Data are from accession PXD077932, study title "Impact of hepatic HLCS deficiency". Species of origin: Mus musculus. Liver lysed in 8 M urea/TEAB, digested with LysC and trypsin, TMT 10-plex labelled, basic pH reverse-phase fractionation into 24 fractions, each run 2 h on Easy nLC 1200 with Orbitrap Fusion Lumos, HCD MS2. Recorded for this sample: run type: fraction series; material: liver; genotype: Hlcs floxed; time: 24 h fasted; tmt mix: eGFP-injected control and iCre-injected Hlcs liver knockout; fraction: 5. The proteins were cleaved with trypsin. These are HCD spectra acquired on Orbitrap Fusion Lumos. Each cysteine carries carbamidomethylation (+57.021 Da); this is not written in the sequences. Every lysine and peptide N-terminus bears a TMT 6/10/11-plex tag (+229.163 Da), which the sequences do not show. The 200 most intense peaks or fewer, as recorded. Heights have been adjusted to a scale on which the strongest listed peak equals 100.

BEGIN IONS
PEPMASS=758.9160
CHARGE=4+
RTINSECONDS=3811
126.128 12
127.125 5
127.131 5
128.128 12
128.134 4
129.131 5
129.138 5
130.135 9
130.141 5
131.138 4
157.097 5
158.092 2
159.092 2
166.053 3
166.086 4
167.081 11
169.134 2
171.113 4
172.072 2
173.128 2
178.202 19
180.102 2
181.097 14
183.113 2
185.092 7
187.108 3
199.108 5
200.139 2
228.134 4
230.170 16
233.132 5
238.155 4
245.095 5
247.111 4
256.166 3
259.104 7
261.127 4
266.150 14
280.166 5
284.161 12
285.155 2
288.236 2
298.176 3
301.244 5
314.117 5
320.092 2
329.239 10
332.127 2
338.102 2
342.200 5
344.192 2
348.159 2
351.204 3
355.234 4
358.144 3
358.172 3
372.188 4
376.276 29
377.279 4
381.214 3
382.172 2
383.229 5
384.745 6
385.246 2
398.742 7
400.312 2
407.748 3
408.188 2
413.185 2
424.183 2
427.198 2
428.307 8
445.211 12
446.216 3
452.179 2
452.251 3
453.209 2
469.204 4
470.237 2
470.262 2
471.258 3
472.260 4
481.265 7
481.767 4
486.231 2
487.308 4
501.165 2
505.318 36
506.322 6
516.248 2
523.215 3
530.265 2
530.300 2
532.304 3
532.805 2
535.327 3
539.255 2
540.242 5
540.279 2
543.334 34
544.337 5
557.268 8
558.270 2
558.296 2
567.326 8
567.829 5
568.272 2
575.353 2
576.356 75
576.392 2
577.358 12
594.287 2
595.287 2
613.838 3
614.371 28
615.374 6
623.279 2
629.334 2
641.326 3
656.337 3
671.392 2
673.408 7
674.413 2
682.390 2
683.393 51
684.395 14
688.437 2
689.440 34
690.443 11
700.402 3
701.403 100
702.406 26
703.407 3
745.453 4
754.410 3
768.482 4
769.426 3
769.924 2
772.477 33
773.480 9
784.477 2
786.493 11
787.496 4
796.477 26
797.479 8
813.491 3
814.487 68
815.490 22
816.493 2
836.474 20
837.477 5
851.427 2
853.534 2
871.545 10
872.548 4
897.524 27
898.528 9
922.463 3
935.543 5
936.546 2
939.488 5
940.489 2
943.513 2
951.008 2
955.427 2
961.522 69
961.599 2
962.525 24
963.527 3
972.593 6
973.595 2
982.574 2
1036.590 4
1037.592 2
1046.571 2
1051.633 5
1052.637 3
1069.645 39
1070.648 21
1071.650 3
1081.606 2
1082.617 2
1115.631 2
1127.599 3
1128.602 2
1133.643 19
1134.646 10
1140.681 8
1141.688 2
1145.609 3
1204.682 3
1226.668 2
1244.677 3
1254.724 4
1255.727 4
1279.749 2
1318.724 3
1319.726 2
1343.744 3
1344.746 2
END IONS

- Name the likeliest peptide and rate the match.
  1) VVDASIM(+15.99)PSVVSGNLNAPTVM(+15.99)IAEK [0.99]

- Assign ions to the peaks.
  701.403 b5, 576.356 y3, 961.522 b7, 814.487 b6, 683.393 b5-H2O, 1069.645 y8-CH4SO, 505.318 y2, 689.440 y4, 543.334 b3, 772.477 y5-CH4SO, 376.276 y1, 614.371 b4, 897.524 b7-CH4SO, 796.477 b6-H2O, 702.406 b5 M+1, 962.525 b7 M+1, 815.490 b6 M+1, 1070.648 y8-CH4SO M+1, 836.474 y5, 1133.643 y8, 230.170 whole tag, 181.097 int PT-H2O, 266.150 int PSV-H2O, 684.395 b5-H2O M+1, 445.211 int SIM(+15.99)P, 284.161 int PSV, 577.358 y3 M+1, 128.128 tag reporter, 126.128 tag reporter, 690.443 y4 M+1, 167.081 int PS-H2O, 786.493 a6, 1134.646 y8 M+1, 329.239 b1, 871.545 y6-CH4SO, 898.528 b7-CH4SO M+1, 773.480 y5-CH4SO M+1, 130.135 tag reporter, 797.479 b6-H2O M+1, 567.326 y8^2, 428.307 b2, 1140.681 y9-CH4SO, 185.092 int PS, 673.408 a5, 259.104 int SGN, 615.374 b4 M+1, 972.593 y7-CH4SO, 506.322 y2 M+1, 129.138 tag reporter, 544.337 b3 M+1, 383.229 int PSVV, 127.131 tag reporter, 199.108 int PT, 567.829 y8^2 M+1, 935.543 y6, 314.117 int M(+15.99)PS-H2O, 280.166 y3-NH3^2, 157.097 int PS-CO, 233.132 int IM(+15.99)-CO, 130.141 tag reporter, 129.131 tag reporter, 245.095 int M(+15.99)P, 837.477 y5 M+1, 127.125 tag reporter, 301.244 a1, 1254.724 y10-CH4SO, 171.113 int PT-CO, 247.111 int VM(+15.99), 787.496 a6 M+1, 377.279 y1 M+1, 1036.590 y7, 131.138 tag reporter, 128.134 tag reporter, 1255.727 y10-CH4SO M+1, 372.188 int SGNL, 872.548 y6-CH4SO M+1, 228.134 int NL, 261.127 int IM(+15.99), 487.308 y2-H2O, 1244.677 b10, 963.527 b7 M+2, 298.176 int PTV, 1204.682 y9, 1145.609 b9, 1071.650 y8-CH4SO M+2, 446.216 int SIM(+15.99)P M+1, 754.410 precursor-H2O^4, 535.327 y8-CH4SO^2, 358.172 int VSGN, 1343.744 b11, 1127.599 b9-H2O, 187.108 int SV, 1318.724 y10, 703.407 b5 M+2, 332.127 int M(+15.99)PS, 943.513 b7-H2O, 558.296 int PTVM(+15.99)I, 348.159 int SIM(+15.99), 172.072 int GN, 1141.688 y9-CH4SO M+1, 973.595 y7-CH4SO M+1, 1279.749 b11-CH4SO, 1081.606 b9-CH4SO, 1344.746 b11 M+1, 1226.668 b10-H2O, 1115.631 y8-H2O, 1319.726 y10 M+1, 285.155 int GNL, 629.334 int PTVM(+15.99)IA, 1128.602 b9-H2O M+1, 816.493 b6 M+2, 400.312 a2, 470.262 int PSVVS, 1082.617 b9-CH4SO M+1, 200.139 int NL-CO, 1037.592 y7 M+1, 674.413 a5 M+1, 936.546 y6 M+1

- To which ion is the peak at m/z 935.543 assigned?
  The signal at m/z 935.543 corresponds to y6, namely the last 6 residues (VMIAEK), charge 1+.

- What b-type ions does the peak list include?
  b1, b2, b3, b4, b5, b6, b7, b9, b10 and b11.

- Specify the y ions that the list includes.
  y1, y2, y3, y4, y5, y6, y7, y8, y9 and y10.